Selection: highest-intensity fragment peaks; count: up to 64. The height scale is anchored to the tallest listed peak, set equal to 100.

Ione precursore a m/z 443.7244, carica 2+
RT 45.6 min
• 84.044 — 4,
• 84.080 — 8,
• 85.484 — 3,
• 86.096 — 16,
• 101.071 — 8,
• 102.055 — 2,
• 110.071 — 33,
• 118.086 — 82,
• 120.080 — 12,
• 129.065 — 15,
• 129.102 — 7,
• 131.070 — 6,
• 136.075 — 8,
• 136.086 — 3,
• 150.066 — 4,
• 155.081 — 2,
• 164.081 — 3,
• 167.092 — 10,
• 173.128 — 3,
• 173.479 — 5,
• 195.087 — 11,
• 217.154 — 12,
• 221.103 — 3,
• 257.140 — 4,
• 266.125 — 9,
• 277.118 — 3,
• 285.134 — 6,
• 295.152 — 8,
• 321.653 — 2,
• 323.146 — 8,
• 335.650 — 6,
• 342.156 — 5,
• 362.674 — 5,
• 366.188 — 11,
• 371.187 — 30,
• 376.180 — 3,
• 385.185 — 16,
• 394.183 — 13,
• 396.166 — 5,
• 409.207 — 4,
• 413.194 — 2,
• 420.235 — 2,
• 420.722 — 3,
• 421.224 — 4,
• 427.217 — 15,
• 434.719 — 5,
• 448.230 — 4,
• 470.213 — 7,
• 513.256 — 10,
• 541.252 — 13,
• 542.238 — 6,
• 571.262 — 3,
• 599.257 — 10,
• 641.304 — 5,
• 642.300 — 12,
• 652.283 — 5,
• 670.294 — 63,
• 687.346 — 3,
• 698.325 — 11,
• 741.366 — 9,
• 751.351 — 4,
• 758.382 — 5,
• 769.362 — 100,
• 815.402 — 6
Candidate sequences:
- AGAGHFEVV: confident
Elemental formula: C40H59N11O12
Calculated monoisotopic mass: 885.4345 Da
Intensity explained: 72%
Cleavages seen: 7 of 8
From protein: Protein fem-1 homolog B (FEM1B, Q9UK73)
Protein positions: 96-104
Protein's organism: Homo sapiens
Order not fixed by the main ion series: G4-H5
Fragment annotation:
• 84.044 — 4 = E-18 immonium,
• 84.080 — 8 = unassigned,
• 85.484 — 3 = unassigned,
• 86.096 — 16 = unassigned,
• 101.071 — 8 = a2,
• 102.055 — 2 = E immonium,
• 110.071 — 33 = H immonium,
• 118.086 — 82 = y1,
• 120.080 — 12 = F immonium,
• 129.065 — 15 = b2,
• 129.102 — 7 = unassigned,
• 131.070 — 6 = unassigned,
• 136.075 — 8 = unassigned,
• 136.086 — 3 = unassigned,
• 150.066 — 4 = unassigned,
• 155.081 — 2 = unassigned,
• 164.081 — 3 = unassigned,
• 167.092 — 10 = internal-GH-28,
• 173.128 — 3 = unassigned,
• 173.479 — 5 = unassigned,
• 195.087 — 11 = internal-GH,
• 217.154 — 12 = y2,
• 221.103 — 3 = unassigned,
• 257.140 — 4 = internal-HF-28,
• 266.125 — 9 = internal-AGH,
• 277.118 — 3 = internal-FE,
• 285.134 — 6 = internal-HF,
• 295.152 — 8 = unassigned,
• 321.653 — 2 = unassigned,
• 323.146 — 8 = internal-GAGH,
• 335.650 — 6 = b7^2,
• 342.156 — 5 = internal-GHF,
• 362.674 — 5 = unassigned,
• 366.188 — 11 = a5,
• 371.187 — 30 = unassigned,
• 376.180 — 3 = unassigned,
• 385.185 — 16 = b8^2,
• 394.183 — 13 = b5,
• 396.166 — 5 = unassigned,
• 409.207 — 4 = unassigned,
• 413.194 — 2 = internal-AGHF,
• 420.235 — 2 = unassigned,
• 420.722 — 3 = unassigned,
• 421.224 — 4 = unassigned,
• 427.217 — 15 = unassigned,
• 434.719 — 5 = parent-18^2,
• 448.230 — 4 = unassigned,
• 470.213 — 7 = unassigned,
• 513.256 — 10 = a6,
• 541.252 — 13 = b6,
• 542.238 — 6 = unassigned,
• 571.262 — 3 = unassigned,
• 599.257 — 10 = unassigned,
• 641.304 — 5 = unassigned,
• 642.300 — 12 = a7,
• 652.283 — 5 = b7-18,
• 670.294 — 63 = b7,
• 687.346 — 3 = y6,
• 698.325 — 11 = unassigned,
• 741.366 — 9 = a8,
• 751.351 — 4 = b8-18,
• 758.382 — 5 = y7,
• 769.362 — 100 = b8,
• 815.402 — 6 = y8

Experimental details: Sample species: Homo sapiens. Experimental condition: run type: fraction series; strain: SK-N-MC expressing HLA-A*02:01; material: cells; health: Ewing sarcoma; treatment: interferon gamma; dose: 100 IU/mL; time: 24 h; extract: HLA class I peptides (bb7.2 immunoprecipitation); fraction: 7. A protease was not used on the sample before the peptides were measured. Mass spectrometer Orbitrap Fusion, fragmentation HCD.